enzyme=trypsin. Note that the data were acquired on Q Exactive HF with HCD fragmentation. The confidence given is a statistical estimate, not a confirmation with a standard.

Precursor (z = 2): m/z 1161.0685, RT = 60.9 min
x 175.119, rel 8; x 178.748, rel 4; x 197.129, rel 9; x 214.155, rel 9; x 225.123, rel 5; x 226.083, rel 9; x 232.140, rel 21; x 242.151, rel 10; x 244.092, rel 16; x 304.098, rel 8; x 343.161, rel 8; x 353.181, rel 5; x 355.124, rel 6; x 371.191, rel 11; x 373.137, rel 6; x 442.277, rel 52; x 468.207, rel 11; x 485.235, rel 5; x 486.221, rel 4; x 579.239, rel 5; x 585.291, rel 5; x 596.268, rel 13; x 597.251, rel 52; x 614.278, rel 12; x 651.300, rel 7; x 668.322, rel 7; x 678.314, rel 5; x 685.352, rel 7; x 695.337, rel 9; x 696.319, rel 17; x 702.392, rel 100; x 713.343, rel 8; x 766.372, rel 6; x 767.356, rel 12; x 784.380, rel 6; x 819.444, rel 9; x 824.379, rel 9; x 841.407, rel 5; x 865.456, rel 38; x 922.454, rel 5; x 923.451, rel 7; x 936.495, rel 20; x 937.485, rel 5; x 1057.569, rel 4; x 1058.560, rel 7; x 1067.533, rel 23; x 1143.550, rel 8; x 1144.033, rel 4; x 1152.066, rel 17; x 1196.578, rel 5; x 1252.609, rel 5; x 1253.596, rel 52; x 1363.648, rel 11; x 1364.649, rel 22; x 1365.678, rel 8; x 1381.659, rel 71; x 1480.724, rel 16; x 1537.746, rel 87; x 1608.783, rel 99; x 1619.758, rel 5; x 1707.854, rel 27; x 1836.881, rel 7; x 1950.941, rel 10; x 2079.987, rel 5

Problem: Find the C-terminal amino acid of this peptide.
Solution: R (arginine).

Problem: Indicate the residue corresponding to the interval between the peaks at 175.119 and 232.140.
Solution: The two peaks differ by 57.021; this matches glycine (G), residue mass 57.021.

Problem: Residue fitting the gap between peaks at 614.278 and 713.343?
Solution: The distance between the peaks is 99.065, which fits the residue mass of valine (V), 99.068.

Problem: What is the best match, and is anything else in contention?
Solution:
1) QLENEVAGVQGEMAYPYPIGR [confident]

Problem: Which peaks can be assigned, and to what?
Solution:
  175.119 y1
  214.155 a2
  225.123 b2-17
  226.083 internal-EN-18
  232.140 y2
  242.151 b2
  244.092 internal-EN
  343.161 internal-NEV
  353.181 b3-18
  355.124 internal-ENE-18
  371.191 b3
  373.137 internal-ENE
  442.277 y4
  468.207 b4-17
  485.235 b4
  486.221 internal-LENE
  596.268 b5-18
  597.251 b5-17
  614.278 b5
  685.352 a6
  695.337 b6-18
  696.319 b6-17
  702.392 y6
  713.343 b6
  766.372 b7-18
  767.356 b7-17
  784.380 b7
  824.379 b8-17
  841.407 b8
  865.456 y7
  922.454 b9-18
  923.451 b9-17
  936.495 y8
  1067.533 y9
  1152.066 prec-18^2
  1196.578 y10
  1253.596 y11
  1363.648 y12-18
  1381.659 y12
  1480.724 y13
  1537.746 y14
  1608.783 y15
  1707.854 y16
  1836.881 y17
  1950.941 y18
  2079.987 y19

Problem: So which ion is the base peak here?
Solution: The m/z 702.392 peak is y6, meaning the last 6 residues (PYPIGR), charge 1+.